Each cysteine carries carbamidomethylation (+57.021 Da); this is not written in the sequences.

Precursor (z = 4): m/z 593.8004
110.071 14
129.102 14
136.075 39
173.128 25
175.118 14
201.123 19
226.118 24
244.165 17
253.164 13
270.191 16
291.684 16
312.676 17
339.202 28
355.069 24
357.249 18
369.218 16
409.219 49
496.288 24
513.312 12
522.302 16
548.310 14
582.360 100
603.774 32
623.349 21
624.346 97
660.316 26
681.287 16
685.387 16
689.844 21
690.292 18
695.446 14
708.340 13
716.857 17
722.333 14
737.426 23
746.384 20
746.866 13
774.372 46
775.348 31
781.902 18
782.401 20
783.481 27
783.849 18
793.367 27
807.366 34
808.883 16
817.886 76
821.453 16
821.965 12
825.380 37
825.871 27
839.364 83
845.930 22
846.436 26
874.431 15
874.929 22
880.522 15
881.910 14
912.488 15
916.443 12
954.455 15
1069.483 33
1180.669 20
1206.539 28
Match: LRPEQLSN[Deamidated]IIHDESDTISFR with an M+1 precursor - 0.90
Calculated monoisotopic mass: 2370.1816 Da | From protein: Transcription regulatory protein SNF6 (SNF6, P18888) | Residues: 85-104 | Precursor neutral mass: 2371.172 Da (M+1 peak) | Stretches of unproven order: L1-R2, P3-E4, E13-D15, S18-F19
Interpreted peaks: 110.07 -> imm H, 173.13 -> internal-LS-CO, 175.12 -> y1, 201.12 -> internal-LS, 253.16 -> b2-NH3, 270.19 -> b2, 312.68 -> b5²⁺, 369.22 -> b6²⁺, 409.22 -> y3, 496.29 -> b4, 522.30 -> y4, 603.77 -> y10²⁺, 623.35 -> y5, 624.35 -> b5, 660.32 -> y11²⁺, 708.34 -> y12-NH3²⁺, 716.86 -> y12²⁺, 737.43 -> b6, 774.37 -> y13²⁺, 808.88 -> y14-H2O²⁺, 817.89 -> y14²⁺, 874.43 -> y15²⁺, 874.93 -> b15²⁺, 916.44 -> b16-H2O²⁺, 954.46 -> y8, 1069.48 -> y9, 1206.54 -> y10

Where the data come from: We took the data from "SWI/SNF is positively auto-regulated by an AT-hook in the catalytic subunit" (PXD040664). The biological source of the sample is Saccharomyces cerevisiae. The sample: material: purified SWI/SNF complex bound to nucleosomes; treatment: BS3 crosslinking; dose: 115 uM BS3; time: 2 h crosslinking. Peptides were generated by digestion with trypsin. Fragment spectra were generated by HCD and measured on LTQ Orbitrap Elite.